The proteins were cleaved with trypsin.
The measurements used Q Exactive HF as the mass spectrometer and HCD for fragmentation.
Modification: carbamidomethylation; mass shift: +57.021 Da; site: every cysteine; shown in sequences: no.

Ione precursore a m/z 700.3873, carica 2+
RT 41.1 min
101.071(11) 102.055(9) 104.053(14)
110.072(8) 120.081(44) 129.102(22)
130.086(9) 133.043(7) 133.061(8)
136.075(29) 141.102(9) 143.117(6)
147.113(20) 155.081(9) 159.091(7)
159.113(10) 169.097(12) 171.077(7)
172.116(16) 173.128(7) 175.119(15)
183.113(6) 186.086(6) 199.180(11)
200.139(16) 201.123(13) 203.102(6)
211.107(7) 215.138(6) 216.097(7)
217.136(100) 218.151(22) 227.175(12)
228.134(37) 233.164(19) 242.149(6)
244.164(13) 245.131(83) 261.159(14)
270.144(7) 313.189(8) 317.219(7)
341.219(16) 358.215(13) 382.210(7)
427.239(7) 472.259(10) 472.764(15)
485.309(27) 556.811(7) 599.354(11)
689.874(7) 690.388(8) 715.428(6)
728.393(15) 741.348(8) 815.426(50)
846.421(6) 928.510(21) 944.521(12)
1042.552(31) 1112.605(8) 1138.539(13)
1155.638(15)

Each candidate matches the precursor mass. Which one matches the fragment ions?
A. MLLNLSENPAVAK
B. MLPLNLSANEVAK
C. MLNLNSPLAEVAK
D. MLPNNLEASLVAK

A
Matched b and y ions: 13 for A, 5 for B, 7 for C and 5 for D.

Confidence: confident
Assignments:
m/z 147.113: y1
m/z 218.151: y2
m/z 317.219: y3
m/z 485.309: y5
m/z 599.354: y6
m/z 728.393: y7
m/z 815.426: y8
m/z 928.510: y9
m/z 1042.552: y10
m/z 1155.638: y11
m/z 245.131: b2
m/z 358.215: b3
m/z 472.259: b4
m/z 129.102: y1-H2O
m/z 130.086: y1-NH3
m/z 200.139: y2-H2O
m/z 201.123: y2-NH3
m/z 217.136: a2
m/z 141.102: int. PA-CO
m/z 169.097: int. PA
m/z 199.180: int. LL-CO
m/z 227.175: int. LL
m/z 228.134: int. LN
m/z 242.149: int. AVA
m/z 341.219: int. LLN
m/z 382.210: int. NPAV
m/z 102.055: immonium E
m/z 104.053: immonium M